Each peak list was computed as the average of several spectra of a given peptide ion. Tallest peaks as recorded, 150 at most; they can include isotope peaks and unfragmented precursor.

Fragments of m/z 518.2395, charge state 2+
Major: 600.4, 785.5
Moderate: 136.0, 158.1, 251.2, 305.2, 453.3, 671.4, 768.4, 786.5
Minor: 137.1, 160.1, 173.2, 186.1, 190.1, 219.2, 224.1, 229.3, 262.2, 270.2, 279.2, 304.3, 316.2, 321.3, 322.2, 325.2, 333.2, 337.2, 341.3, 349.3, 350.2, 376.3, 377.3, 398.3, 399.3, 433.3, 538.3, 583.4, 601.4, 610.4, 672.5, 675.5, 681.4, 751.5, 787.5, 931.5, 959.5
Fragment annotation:
785.5  y6
600.4  y4
671.4  y5
136.0  Y immonium
786.5  y6 13C
768.4  y6-NH3
453.3  y3
251.2  b2
305.2  y2-NH3
158.1  y1-NH3
672.5  y5 13C
322.2  y2
601.4  y4 13C
931.5  y7-NH3
304.3  y2-H2O
337.2  a3
Proposed peptide: SYNAFMFR (secure, 99%)
PTMs: none | Theoretical neutral mass: 1034.4644 Da | Bond coverage: 5 of 7 | Order not shown by the fragments: S1-Y2, F7-R8

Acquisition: The sample under study is from Zea mays. The technique used to fragment the peptides was HCD. Fragment m/z values are accurate only to about 0.5.